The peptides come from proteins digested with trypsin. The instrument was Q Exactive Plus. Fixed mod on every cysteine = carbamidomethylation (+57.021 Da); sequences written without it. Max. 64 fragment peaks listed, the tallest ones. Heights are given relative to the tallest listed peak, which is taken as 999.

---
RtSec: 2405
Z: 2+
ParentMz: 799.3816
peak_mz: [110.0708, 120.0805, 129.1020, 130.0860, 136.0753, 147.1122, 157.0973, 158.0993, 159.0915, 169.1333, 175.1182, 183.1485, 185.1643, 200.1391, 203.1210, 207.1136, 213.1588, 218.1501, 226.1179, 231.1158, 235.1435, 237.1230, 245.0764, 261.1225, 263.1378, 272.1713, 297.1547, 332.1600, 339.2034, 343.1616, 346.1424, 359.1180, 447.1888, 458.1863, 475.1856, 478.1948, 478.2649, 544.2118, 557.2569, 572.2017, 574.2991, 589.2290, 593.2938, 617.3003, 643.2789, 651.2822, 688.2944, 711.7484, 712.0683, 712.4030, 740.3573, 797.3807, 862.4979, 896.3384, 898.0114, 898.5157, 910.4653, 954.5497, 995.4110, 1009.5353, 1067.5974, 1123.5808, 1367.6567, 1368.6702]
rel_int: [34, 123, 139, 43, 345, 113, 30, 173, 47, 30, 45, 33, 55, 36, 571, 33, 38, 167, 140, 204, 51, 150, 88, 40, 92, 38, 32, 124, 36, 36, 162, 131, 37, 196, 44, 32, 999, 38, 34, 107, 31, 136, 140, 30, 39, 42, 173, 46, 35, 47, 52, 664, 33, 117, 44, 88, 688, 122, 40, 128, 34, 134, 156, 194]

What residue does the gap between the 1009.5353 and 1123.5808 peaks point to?
For a gap of 114.0455, the match is asparagine (N), with residue mass 114.0429.

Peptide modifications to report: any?
No reportable modification.

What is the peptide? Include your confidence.
  MVDENVIGFDPYAK (confident)

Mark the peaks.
[(120.0805, "imm F"), (129.1020, "y1-H2O"), (130.0860, "y1-NH3"), (136.0753, "imm Y"), (147.1122, "y1"), (185.1643, "internal-VI-CO"), (200.1391, "y2-H2O"), (203.1210, "a2"), (213.1588, "internal-VI"), (218.1501, "y2"), (231.1158, "b2"), (245.0764, "internal-DE"), (261.1225, "internal-PY"), (332.1600, "internal-PYA"), (343.1616, "internal-ENV"), (346.1424, "b3"), (359.1180, "internal-DEN"), (447.1888, "a4"), (458.1863, "internal-VDEN"), (475.1856, "b4"), (478.2649, "y4"), (572.2017, "b5-NH3"), (589.2290, "b5"), (593.2938, "y5"), (688.2944, "b6"), (740.3573, "y6"), (797.3807, "y7"), (910.4653, "y8"), (1009.5353, "y9"), (1123.5808, "y10"), (1367.6567, "y12"), (1368.6702, "y12 13C")]

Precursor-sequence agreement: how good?
The error is -0.5 ppm, given a calculated m/z of 799.3820.